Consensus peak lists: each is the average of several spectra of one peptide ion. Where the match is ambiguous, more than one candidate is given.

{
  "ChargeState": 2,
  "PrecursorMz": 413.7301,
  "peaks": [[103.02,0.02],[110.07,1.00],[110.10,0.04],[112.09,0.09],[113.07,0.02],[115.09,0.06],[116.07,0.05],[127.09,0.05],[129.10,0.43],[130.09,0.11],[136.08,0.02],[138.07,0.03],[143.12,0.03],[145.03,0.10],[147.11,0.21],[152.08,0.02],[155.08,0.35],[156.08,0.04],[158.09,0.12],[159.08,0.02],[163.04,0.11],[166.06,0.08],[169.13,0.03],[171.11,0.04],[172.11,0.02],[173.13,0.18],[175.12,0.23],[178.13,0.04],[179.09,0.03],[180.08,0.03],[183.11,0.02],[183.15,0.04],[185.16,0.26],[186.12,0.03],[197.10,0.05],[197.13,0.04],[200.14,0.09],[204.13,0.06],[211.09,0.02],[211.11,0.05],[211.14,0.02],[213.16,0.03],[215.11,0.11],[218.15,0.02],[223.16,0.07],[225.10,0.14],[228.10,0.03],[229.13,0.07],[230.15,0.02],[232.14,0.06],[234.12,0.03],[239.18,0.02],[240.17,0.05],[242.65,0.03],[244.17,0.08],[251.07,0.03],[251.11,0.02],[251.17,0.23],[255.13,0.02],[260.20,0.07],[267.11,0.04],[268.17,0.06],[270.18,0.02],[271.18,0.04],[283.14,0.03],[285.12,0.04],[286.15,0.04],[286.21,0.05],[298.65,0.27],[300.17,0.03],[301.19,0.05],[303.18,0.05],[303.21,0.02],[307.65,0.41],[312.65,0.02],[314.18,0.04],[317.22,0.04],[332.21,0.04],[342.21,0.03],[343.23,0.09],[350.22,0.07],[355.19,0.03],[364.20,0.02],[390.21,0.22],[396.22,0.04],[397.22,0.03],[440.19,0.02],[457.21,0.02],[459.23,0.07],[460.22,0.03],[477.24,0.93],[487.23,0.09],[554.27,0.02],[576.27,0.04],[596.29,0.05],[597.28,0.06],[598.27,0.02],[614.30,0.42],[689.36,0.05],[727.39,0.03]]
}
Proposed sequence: VIHSSAGR (99%)
PTMs: none
Formula: C34H59N13O11
Monoisotopic mass: 825.4457 Da
Matched intensity: 54%
Cleavages seen: 7 of 7
From protein: Nitrite reductase (NADH) large subunit (nirB, P08201)
Protein positions: 91-98
Species: Escherichia coli
Order not shown by the fragments: none
Fragment assignments: 110.07: Imm-H; 477.24: y5; 614.30: y6; 307.65: y6^2+; 298.65: y6-H2O^2+; 185.16: a2; 175.12: y1; 390.21: y4; 225.10: HS internal; 158.09: y1-NH3; 215.11: y2-NH3; 112.09: Imm-R-NH3; 459.23: y5-H2O; 350.22: b3; 597.28: y6-NH3; 232.14: y2; 197.10: HS-CO internal; 596.29: y6-H2O; 303.18: y3; 286.15: y3-NH3; 332.21: b3-H2O; 727.39: y7; 460.22: y5-NH3; 355.19: y7-H2O^2+; 213.16: b2; 364.20: y7^2+; 159.08: SA internal; 598.27: y6-NH3 13C

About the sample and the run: Material from Escherichia coli was analysed. Precursor fragmentation: HCD.